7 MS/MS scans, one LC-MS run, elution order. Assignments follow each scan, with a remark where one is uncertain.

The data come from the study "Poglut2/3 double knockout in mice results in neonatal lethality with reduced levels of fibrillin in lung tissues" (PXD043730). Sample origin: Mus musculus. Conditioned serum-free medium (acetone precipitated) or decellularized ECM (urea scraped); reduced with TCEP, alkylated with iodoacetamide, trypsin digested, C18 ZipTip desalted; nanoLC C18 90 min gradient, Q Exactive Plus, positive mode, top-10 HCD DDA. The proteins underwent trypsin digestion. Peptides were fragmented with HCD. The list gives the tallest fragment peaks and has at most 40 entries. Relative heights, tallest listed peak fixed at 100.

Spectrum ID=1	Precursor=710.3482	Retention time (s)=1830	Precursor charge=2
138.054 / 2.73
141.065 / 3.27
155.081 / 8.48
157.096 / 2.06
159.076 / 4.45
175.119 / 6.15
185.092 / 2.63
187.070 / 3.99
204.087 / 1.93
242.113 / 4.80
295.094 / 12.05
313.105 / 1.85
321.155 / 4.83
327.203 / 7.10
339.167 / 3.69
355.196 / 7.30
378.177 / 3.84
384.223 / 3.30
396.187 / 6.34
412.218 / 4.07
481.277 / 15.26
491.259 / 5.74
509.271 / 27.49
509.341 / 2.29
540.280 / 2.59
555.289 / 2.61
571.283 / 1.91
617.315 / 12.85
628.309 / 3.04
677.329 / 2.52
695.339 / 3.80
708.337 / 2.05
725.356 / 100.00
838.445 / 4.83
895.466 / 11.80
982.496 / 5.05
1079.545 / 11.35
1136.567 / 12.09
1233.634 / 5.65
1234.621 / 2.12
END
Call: GEPGPSGLPGPP[Oxidation]GER - leaning, 65%; GEPGPSGLP[Oxidation]GPPGER - doubtful, 5%
Observed mass: 1418.682 Da
Ion assignments under the best match:
725.356	y7
509.271	int(PGPSGL)
617.315	y13^2
1136.567	y12
895.466	y9
1079.545	y11
155.081	int(PG)
355.196	int(PSGL)
396.187	int(PGPSG)
175.119	y1
1233.634	y13
982.496	y10
838.445	y8
242.113	int(GPS)
159.076	a2
187.070	b2
695.339	b8
339.167	int(PGPS)
628.309	y6
185.092	int(PS)
540.280	y11^2
677.329	b8-18
157.096	int(PS-28)
708.337	y7-17
571.283	y5

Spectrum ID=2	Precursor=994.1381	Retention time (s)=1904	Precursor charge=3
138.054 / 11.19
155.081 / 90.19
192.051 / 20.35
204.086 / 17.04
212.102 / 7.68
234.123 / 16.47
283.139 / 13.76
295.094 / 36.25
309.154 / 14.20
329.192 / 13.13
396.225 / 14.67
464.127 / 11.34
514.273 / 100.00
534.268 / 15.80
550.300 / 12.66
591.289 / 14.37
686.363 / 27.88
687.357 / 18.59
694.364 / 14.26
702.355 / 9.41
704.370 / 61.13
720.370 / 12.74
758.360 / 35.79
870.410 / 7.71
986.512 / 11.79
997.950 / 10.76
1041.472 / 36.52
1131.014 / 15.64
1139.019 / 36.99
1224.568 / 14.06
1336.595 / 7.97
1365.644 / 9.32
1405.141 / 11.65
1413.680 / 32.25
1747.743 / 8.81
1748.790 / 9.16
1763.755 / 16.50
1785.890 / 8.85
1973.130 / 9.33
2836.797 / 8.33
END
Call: GPPGPQGLPGQPGTAGEP[Oxidation]GRDGNPGSDGQPGR - doubtful, 20%; GPPGPQGLPGQP[Oxidation]GTAGEPGRDGNPGSDGQPGR - doubtful, 20%
Observed mass: 2979.392 Da
Ion assignments under the best match:
514.273	y5
155.081	b2
704.370	b8
1139.019	y24^2
1041.472	y11
1413.680	y30^2
686.363	b8-18
687.357	b8-17
234.123	b3-18
534.268	b6
396.225	int(PQGL)
591.289	b7
309.154	b4
283.139	int(GPQ)
329.192	y3
550.300	int(PGPQGL)
986.512	b11
1405.141	y30-17^2
997.950	y21^2
870.410	y9
212.102	int(NP)

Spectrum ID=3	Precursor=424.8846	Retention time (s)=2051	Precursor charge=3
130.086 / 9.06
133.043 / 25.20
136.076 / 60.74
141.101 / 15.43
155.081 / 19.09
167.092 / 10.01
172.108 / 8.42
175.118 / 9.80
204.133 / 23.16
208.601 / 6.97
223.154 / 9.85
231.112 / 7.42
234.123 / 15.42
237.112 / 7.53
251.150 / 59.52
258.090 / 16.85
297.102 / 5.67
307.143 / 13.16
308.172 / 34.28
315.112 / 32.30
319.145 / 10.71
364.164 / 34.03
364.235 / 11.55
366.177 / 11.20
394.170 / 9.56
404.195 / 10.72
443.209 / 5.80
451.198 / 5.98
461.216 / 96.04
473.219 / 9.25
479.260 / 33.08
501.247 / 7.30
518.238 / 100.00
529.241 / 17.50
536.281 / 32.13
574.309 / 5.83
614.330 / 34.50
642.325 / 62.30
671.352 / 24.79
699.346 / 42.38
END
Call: LHLD[Carbamidomethyl]YIGPC[Carbamidomethyl]K - doubtful, 30%; LHLDYIGPC[Carbamidomethyl]K[Carbamidomethyl] - doubtful, 25%
Observed mass: 1271.632 Da
Ion assignments under the best match:
461.216	y4
136.076	imm. Y
251.150	b2
699.346	b5
315.112	int(GPC[Carbamidomethyl])
536.281	b4
133.043	imm. C(cam)
671.352	a5
307.143	y2
364.235	b3
404.195	y3
223.154	a2
130.086	y1-17
231.112	y4^2
574.309	y5
443.209	y4-18

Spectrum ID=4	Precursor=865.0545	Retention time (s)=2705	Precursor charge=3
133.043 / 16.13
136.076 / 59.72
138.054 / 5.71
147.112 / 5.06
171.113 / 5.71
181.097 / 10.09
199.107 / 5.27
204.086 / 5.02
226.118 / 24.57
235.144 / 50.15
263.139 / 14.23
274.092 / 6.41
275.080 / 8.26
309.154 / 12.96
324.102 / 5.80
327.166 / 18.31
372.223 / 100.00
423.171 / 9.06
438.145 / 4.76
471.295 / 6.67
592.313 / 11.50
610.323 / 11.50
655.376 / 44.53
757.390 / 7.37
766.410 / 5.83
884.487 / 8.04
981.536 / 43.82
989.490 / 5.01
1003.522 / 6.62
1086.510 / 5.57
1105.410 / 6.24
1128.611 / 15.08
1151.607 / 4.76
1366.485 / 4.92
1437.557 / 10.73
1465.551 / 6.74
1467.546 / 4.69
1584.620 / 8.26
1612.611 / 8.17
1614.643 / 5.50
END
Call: VYC[Carbamidomethyl]NMETGQTC[Carbamidomethyl]VFPTQPSVPQK with a sodium ion in place of a proton (+21.982 Da) (unlocalised) - fairly confident, 90%
From protein: Collagen alpha-1(I) chain (Col1a1, P11087) | Location: 1278-1299 | Observed mass: 2592.142 Da
Ion assignments:
372.223	y3
136.076	imm. Y
235.144	a2
655.376	y6
981.536	y9
226.118	int(QP)
327.166	int(PTQ)
133.043	imm. C(cam)
1128.611	y10
263.139	b2
309.154	int(PTQ-18)
610.323	int(PTQPSV)
1437.557	a12
181.097	int(PT-18)
423.171	b3
275.080	int(C[Carbamidomethyl]N)
1584.620	a13
1612.611	b13
884.487	y8
1465.551	b12
471.295	y4
1105.410	b9
766.410	y7-17
324.102	int(YC[Carbamidomethyl])
171.113	int(PT-28)
199.107	int(PT)
147.112	y1
1366.485	b11
438.145	int(YC[Carbamidomethyl]N)

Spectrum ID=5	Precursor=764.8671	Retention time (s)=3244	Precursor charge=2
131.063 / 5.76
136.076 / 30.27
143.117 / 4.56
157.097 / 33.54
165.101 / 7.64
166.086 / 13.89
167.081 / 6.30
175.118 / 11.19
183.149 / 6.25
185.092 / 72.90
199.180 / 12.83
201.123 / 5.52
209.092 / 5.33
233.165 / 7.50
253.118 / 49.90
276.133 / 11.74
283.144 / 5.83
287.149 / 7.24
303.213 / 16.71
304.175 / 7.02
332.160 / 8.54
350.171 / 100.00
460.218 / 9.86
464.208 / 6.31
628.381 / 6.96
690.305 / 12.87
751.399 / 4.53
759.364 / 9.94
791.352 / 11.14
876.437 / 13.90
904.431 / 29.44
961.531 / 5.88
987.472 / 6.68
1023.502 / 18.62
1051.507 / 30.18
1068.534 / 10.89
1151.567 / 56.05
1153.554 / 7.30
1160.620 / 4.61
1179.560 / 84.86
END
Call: FRC[Carbamidomethyl]PETLFQPSF - confident, 99%
Formula: C71H101N17O19S | Observed mass: 1527.720 Da | Termini: one end was not made by the enzyme
Ion assignments:
350.171	y3
1179.560	b9
185.092	int(PS)
1151.567	a9
253.118	y2
157.097	int(PS-28)
1051.507	b8
904.431	b7
1023.502	a8
876.437	a7
166.086	y1
690.305	b5
276.133	int(FQ)
791.352	b6
460.218	y4-18
332.160	y3-18
287.149	b2-17
304.175	b2
464.208	b3
167.081	int(PS-18)

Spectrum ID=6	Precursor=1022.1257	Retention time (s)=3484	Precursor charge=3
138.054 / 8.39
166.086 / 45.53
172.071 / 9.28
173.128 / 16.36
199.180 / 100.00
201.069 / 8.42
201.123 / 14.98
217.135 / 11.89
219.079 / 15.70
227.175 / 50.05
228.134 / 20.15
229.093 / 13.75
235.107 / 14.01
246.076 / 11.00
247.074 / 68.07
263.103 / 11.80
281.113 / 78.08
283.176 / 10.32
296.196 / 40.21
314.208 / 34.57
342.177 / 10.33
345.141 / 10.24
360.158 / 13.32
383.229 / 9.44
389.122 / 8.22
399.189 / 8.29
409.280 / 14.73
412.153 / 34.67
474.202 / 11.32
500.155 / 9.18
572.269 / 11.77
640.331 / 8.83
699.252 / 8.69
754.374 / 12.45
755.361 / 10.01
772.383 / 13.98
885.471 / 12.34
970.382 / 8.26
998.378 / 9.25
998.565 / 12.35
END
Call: LISLSEQNLVDC[Carbamidomethyl]SHAQGNQGC[Carbamidomethyl]NGGLMDF - fairly confident, 90%
Formula: C125H198N38O46S3 | From protein: Procathepsin L (Ctsl, P06797) | Location: 158-185 | Observed mass: 3063.355 Da | Termini: one end was not made by the enzyme
Ion assignments:
199.180	a2
281.113	y2
247.074	int(MD)
227.175	b2
166.086	y1
296.196	b3-18
412.153	y3
314.208	b3
228.134	int(NL)
173.128	int(IS-28)
219.079	int(MD-28)
201.123	int(IS)
409.280	b4-18
229.093	int(NGG)
360.158	int(LMD)
998.565	b9
885.471	b8
263.103	y2-18
342.177	int(NGGL)
345.141	int(SEQ)
172.071	int(GN)
500.155	int(DC[Carbamidomethyl]SH)
970.382	y9
389.122	int(GC[Carbamidomethyl]NG)

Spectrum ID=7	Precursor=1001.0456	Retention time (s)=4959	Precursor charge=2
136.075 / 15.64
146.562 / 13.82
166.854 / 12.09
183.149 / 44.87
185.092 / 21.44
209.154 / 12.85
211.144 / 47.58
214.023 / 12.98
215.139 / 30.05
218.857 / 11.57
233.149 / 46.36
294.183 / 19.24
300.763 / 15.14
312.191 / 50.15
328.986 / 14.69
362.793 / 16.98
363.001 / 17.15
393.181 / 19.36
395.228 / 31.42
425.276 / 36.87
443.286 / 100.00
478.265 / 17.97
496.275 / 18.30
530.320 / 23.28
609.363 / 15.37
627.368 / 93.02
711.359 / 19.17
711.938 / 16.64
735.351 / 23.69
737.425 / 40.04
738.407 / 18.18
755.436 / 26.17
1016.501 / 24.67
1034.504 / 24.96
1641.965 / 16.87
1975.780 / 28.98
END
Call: YLTLEDVAELVQPSPLTL - fairly confident, 90%
Formula: C92H149N19O30 | From protein: Tripeptidyl-peptidase 1 (Tpp1, O89023) | Location: 79-96 | Observed mass: 2000.077 Da | Termini: one end was not made by the enzyme
Ion assignments:
443.286	y4
627.368	y6
312.191	int(PLT)
211.144	int(PL)
233.149	y2
183.149	int(PL-28)
737.425	y7-18
425.276	y4-18
395.228	int(PSPL)
215.139	y2-18
755.436	y7
1034.504	b9
1016.501	b9-18
735.351	b6
530.320	y5
185.092	int(PS)
294.183	int(PLT-18)
496.275	int(PSPLT)
738.407	y7-17
136.075	imm. Y
609.363	y6-18